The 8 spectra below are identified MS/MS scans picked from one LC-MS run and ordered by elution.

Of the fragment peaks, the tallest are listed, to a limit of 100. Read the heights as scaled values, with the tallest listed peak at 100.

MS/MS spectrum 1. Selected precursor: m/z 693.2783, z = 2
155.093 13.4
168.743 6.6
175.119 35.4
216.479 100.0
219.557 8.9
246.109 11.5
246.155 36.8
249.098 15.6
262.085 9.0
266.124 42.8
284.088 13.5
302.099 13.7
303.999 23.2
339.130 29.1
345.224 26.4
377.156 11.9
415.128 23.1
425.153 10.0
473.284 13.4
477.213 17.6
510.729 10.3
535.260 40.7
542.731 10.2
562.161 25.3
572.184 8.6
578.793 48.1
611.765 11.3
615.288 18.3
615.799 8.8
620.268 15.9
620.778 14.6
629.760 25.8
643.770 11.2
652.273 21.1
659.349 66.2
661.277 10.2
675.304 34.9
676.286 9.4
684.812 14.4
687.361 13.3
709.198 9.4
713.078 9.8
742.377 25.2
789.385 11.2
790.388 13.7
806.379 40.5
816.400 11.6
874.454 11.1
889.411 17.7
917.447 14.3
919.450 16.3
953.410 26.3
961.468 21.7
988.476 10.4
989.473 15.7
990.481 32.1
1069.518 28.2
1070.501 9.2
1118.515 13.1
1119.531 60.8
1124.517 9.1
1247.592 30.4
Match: EGDMM[+15.9949]M[+15.9949]GEQVAR (99%)
Molecular formula: C52H88N16O22S3
Calculated monoisotopic mass: 1384.5421 Da
Bond coverage: 8 of 11
From protein: Prostaglandin reductase 1 (PTGR1, Q3SZJ4)
Observed mass: 1384.542 Da
Ion assignments: 175.119 [y1 +R]; 246.155 [y2 +A]; 345.224 [y3 +V]; 473.284 [y4 +Q]; 659.349 [y6 +GE]; 806.379 [y7 +M[+15.9949]]; 953.410 [y8 +M[+15.9949]]; 477.213 [y8++]; 542.731 [y9++ +M]; 302.099 [b3 +EGD]; 284.088 [b3-H2O]; 415.128 [b4-H2O]; 562.161 [b5-H2O]; 709.198 [b6-H2O]; 661.277 [prec-CH4SO++]

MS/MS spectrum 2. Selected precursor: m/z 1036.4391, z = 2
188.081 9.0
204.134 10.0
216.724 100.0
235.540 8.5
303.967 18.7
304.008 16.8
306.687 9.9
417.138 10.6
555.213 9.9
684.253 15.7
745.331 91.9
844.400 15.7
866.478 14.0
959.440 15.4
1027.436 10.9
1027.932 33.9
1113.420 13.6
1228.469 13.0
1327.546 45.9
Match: GSSDHAESENVDVPAEDEGK (90%)
Molecular formula: C82H126N24O39
Calculated monoisotopic mass: 2070.8614 Da
Bond coverage: 6 of 19
From protein: Interleukin enhancer binding factor 3 (ILF3, F1MMA0)
Observed mass: 2070.864 Da
Ion assignments: 204.134 [y2 +GK]; 745.331 [y7]; 844.400 [y8 +V]; 959.440 [y9 +D]; 555.213 [b6]; 684.253 [b7 +E]; 1228.469 [b12]; 1327.546 [b13 +V]; 1027.436 [prec-H2O++]; 1027.932 [prec-NH3++]

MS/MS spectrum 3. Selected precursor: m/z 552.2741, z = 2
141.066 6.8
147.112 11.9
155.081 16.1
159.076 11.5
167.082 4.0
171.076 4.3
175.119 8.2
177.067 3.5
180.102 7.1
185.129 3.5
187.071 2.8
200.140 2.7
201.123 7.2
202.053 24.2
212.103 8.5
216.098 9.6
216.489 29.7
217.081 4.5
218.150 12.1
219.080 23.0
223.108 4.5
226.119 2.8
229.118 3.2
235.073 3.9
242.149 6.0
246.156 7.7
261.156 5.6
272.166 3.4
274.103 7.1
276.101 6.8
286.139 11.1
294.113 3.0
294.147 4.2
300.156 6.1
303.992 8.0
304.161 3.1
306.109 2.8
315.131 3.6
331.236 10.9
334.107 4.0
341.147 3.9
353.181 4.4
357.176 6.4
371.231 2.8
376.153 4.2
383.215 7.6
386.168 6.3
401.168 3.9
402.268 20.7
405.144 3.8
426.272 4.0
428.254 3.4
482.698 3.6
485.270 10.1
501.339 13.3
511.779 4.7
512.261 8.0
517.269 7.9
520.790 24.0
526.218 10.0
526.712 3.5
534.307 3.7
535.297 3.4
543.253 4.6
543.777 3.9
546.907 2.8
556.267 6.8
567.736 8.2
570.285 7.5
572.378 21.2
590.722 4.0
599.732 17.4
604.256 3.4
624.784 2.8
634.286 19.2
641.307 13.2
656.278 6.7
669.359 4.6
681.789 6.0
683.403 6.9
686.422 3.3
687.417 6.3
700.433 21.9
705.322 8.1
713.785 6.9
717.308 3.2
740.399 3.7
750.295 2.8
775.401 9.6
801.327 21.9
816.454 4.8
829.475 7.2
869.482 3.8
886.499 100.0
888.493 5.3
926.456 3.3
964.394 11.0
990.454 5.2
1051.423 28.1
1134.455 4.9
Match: IGDLAPQDM[+15.9949]K (90%)
Molecular formula: C46H78N12O17S
Calculated monoisotopic mass: 1102.5329 Da
Bond coverage: 6 of 9
From protein: Rho GTPase-activating protein 18 (ARHGAP18, A0AAF6DLS1)
Observed mass: 1102.534 Da
Ion assignments: 147.112 [y1 +K]; 294.147 [y2 +M[+15.9949]]; 634.286 [y5 +PQD]; 705.322 [y6 +A]; 990.454 [y9 +GDL]; 286.139 [b3 +IGD]; 570.285 [y5-CH4SO]; 926.456 [y9-CH4SO]
Likely co-fragmented peptide: ASADLM[+15.9949]SYC[+57.0215]EEHAR, 3+, precursor 552.56. Ions: 159.076 [b2]; 175.119 [y1]; 246.156 [y2]; 383.215 [y3]; 801.327 [y6]; 964.394 [y7]; 1051.423 [y8]

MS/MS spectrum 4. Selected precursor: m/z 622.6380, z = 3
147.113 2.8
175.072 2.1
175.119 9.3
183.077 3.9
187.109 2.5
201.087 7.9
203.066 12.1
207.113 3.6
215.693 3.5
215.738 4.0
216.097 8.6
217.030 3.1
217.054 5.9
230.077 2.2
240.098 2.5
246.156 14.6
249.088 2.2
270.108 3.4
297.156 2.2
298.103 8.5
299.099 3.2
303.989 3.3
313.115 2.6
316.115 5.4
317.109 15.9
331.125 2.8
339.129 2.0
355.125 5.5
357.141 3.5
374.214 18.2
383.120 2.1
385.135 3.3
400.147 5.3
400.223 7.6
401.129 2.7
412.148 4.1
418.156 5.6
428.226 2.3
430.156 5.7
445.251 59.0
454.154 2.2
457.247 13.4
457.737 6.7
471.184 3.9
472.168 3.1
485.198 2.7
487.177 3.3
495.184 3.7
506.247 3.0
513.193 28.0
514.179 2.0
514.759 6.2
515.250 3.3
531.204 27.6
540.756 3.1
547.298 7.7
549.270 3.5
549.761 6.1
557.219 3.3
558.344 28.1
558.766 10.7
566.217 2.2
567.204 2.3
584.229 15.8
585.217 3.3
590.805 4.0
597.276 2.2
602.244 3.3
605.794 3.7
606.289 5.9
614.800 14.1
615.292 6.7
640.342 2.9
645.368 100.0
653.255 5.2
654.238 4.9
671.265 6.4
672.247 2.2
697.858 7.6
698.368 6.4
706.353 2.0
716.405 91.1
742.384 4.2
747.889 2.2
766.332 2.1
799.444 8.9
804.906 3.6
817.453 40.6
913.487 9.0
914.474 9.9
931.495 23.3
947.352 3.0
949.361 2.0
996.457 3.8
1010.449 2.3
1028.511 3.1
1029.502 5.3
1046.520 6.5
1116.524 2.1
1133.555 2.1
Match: EQDVDVSSHSHTINGLK (90%)
Molecular formula: C77H124N24O30
Calculated monoisotopic mass: 1864.8915 Da
Bond coverage: 6 of 16
From protein: Neogenin (NEO1, F1MNL4)
Observed mass: 1864.892 Da
Ion assignments: 147.113 [y1 +K]; 547.298 [y10++]; 590.805 [y11++ +S]; 640.342 [y12++ +V]; 697.858 [y13++ +D]; 804.906 [y15++ +DV]; 240.098 [b2-H2O]; 355.125 [b3-H2O]; 766.332 [b14-H2O++]

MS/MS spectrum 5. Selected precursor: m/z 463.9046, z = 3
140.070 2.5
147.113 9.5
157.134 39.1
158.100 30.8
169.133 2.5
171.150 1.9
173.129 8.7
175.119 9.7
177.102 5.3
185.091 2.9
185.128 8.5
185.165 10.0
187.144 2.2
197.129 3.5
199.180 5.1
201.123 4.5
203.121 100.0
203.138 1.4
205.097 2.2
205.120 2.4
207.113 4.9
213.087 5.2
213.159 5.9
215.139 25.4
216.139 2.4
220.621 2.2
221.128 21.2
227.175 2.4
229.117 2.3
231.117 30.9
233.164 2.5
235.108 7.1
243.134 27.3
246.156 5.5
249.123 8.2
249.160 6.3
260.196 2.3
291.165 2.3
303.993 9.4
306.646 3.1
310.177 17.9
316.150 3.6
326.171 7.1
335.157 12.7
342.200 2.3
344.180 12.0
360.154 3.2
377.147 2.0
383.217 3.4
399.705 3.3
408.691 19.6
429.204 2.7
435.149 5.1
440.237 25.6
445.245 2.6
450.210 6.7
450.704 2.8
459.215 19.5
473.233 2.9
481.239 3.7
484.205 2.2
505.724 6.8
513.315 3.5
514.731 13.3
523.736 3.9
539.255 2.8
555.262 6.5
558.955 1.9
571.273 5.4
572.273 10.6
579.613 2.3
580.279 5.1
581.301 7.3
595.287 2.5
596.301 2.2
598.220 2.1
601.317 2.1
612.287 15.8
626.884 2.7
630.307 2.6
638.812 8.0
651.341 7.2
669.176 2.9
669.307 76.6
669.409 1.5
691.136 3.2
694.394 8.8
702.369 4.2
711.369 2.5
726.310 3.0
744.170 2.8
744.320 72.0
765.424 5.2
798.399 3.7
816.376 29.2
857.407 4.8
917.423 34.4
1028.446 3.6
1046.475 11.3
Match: ISLDYHEIQGSK (90%)
Molecular formula: C61H96N16O21
Calculated monoisotopic mass: 1388.6936 Da
Bond coverage: 6 of 11
From protein: Vacuolar protein sorting 13 homolog C (VPS13C, E1BPX1)
Observed mass: 1388.692 Da
Ion assignments: 147.113 [y1 +K]; 291.165 [y3 +GS]; 798.399 [y7]; 399.705 [y7++]; 481.239 [y8++ +Y]; 595.287 [y10++ +LD]; 638.812 [y11++ +S]; 201.123 [b2 +IS]; 216.139 [y2-H2O]; 630.307 [y11-NH3++]; 173.129 [a2]
Likely co-fragmented peptide: MVLETFGGDGHAR, 3+, precursor 463.89. Ions: 175.119 [y1]; 231.117 [b2]; 246.156 [y2]; 440.237 [y4]; 555.262 [y5]; 612.287 [y6]; 669.307 [y7]; 816.376 [y8]; 917.423 [y9]

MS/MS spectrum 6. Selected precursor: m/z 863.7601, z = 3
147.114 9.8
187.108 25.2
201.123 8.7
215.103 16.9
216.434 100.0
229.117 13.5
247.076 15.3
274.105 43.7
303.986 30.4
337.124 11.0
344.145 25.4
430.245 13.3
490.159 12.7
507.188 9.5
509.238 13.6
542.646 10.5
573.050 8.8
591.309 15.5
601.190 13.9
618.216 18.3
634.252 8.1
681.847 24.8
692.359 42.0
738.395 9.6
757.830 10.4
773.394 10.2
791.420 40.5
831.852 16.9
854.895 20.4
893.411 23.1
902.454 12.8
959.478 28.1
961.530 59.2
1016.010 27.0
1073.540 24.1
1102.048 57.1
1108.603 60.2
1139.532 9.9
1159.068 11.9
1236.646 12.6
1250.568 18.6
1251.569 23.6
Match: TGDLGDINAEQLPGREHLNEPGTR (90%)
Molecular formula: C107H173N35O40
Calculated monoisotopic mass: 2588.2579 Da
Bond coverage: 9 of 23
From protein: Phospholipase A-2-activating protein (PLAA, A7Z055)
Observed mass: 2588.258 Da
Ion assignments: 430.245 [y4]; 681.847 [y12++]; 738.395 [y13++ +L]; 902.454 [y16++ +AEQ]; 959.478 [y17++ +N]; 1073.540 [y19++ +DI]; 1102.048 [y20++ +G]; 274.105 [b3 +TGD]; 1016.010 [b19++]

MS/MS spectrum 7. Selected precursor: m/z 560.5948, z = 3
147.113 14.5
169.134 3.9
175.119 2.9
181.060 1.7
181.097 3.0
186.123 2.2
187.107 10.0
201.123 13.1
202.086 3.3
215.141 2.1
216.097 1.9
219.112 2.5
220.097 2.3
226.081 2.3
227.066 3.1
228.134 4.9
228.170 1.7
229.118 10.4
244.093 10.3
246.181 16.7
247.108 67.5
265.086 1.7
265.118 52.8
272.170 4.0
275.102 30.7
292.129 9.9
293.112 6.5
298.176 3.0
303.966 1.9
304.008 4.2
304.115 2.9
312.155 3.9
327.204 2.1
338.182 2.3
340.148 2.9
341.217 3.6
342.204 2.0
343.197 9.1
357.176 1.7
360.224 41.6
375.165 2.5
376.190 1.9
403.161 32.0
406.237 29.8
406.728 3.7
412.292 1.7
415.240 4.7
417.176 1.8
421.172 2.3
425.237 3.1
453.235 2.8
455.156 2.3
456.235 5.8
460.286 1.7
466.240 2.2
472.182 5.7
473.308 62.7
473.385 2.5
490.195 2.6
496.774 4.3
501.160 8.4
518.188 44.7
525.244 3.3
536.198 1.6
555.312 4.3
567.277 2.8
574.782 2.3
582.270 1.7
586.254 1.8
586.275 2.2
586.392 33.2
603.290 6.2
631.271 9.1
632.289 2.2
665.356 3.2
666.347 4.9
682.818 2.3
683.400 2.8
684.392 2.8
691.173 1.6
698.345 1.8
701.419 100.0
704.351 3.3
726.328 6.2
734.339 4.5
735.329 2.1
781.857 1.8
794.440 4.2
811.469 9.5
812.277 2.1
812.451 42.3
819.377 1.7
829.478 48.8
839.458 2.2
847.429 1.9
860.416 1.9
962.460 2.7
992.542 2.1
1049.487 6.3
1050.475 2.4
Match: VESTDVSDLMHQYR (90%)
Molecular formula: C70H110N20O26S
Calculated monoisotopic mass: 1678.7621 Da
Bond coverage: 12 of 13
Observed mass: 1678.763 Da
Ion assignments: 175.119 [y1 +R]; 338.182 [y2 +Y]; 466.240 [y3 +Q]; 603.290 [y4 +H]; 734.339 [y5 +M]; 847.429 [y6 +L]; 962.460 [y7 +D]; 1049.487 [y8 +S]; 525.244 [y8++]; 574.782 [y9++ +V]; 632.289 [y10++ +D]; 682.818 [y11++ +T]; 726.328 [y12++ +S]; 229.118 [b2 +VE]; 586.275 [y4-NH3]; 781.857 [y13-H2O++]; 201.123 [a2]
Likely co-fragmented peptide: EYQDLLNVK, 2+, precursor 561.30. Ions: 147.113 [y1]; 246.181 [y2]; 293.112 [b2]; 360.224 [y3]; 421.172 [b3]; 473.308 [y4]; 536.198 [b4]; 586.392 [y5]; 701.419 [y6]; 829.478 [y7]; 992.542 [y8]

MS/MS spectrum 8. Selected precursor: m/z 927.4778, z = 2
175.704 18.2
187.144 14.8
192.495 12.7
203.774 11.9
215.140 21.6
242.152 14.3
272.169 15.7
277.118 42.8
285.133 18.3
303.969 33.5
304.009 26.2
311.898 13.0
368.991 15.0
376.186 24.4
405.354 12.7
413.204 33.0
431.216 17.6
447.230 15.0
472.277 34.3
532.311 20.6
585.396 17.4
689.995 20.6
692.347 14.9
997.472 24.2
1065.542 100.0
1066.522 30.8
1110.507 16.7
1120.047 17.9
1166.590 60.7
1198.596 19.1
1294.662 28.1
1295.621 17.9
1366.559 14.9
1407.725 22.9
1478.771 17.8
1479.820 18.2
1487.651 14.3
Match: FEVALQTPLYC[+57.0215]SLNAK (99%)
Molecular formula: C84H132N20O25S
Calculated monoisotopic mass: 1852.9393 Da
Bond coverage: 8 of 15
From protein: CD109 antigen (CD109, A0A3Q1M6A2)
Observed mass: 1852.941 Da
Ion assignments: 532.311 [y5]; 692.347 [y6 +C[+57.0215]]; 1065.542 [y9 +PLY]; 1166.590 [y10 +T]; 1294.662 [y11 +Q]; 1407.725 [y12 +L]; 1478.771 [y13 +A]; 277.118 [b2 +FE]; 376.186 [b3 +V]; 447.230 [b4 +A]

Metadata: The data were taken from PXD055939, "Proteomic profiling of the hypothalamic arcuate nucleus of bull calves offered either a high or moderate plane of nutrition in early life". Sample organism: Bos taurus. The digest was prepared with trypsin. Acquired on Q Exactive HF with HCD.